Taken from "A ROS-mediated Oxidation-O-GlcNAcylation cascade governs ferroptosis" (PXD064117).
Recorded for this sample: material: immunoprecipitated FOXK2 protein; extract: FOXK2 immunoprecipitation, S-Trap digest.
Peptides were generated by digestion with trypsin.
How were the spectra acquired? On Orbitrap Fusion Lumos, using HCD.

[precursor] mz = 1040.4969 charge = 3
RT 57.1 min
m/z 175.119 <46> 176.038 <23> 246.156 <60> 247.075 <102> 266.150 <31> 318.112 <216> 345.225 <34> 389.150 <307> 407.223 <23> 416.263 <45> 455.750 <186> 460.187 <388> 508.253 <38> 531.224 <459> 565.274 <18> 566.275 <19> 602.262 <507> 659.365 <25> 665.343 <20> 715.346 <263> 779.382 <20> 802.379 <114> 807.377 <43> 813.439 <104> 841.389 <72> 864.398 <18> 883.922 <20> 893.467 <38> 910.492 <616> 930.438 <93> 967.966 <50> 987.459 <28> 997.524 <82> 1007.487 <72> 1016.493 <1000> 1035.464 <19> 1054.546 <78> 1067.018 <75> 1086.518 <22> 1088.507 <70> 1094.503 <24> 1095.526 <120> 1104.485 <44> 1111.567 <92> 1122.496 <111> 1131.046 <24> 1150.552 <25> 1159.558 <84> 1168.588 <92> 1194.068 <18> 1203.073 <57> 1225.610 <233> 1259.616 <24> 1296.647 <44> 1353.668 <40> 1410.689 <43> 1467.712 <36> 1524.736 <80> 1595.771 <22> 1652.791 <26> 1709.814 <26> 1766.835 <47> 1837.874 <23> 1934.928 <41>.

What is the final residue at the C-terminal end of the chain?
That is arginine (R).

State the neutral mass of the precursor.
Neutral mass: 3118.469 Da; formula: (m/z − 1.00728) × 3.

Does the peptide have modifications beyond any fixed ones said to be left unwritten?
Yes, list formylation on the N-terminus and oxidation on M1.

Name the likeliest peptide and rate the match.
(+27.99)-M(+15.99)AAAAAALSGAGTPPAGGGAGGGGAGGGGSPPGGWAVAR [0.90]

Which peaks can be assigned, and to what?
175.12 y1; 176.04 b1; 246.16 y2; 247.08 b2; 266.15 internal PPA; 318.11 b3; 345.23 y3; 389.15 b4; 407.22 y8++; 416.26 y4; 455.75 y9++; 460.19 b5; 531.22 b6; 566.28 internal PPGGWA; 602.26 b7; 659.37 y6; 715.35 b8; 802.38 b9; 813.44 y8; 841.39 b10-H2O; 883.92 y23++; 893.47 y9-NH3; 910.49 y9; 930.44 b11; 967.97 y25++; 987.46 b12; 997.52 y10; 1007.49 y26-H2O++; 1016.49 y26++; 1054.55 y11; 1067.02 y27++; 1086.52 y28-H2O++; 1088.51 b13; 1095.53 y28++; 1111.57 y12; 1131.05 y29++; 1150.55 y30-H2O++; 1159.56 y30++; 1168.59 y13; 1194.07 y31-H2O++; 1203.07 y31++; 1225.61 y14; 1259.62 y32++; 1296.65 y15; 1837.87 y24; 1934.93 y25

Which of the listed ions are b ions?
b1, b2, b3, b4, b5, b6, b7, b8, b9, b11, b12 and b13.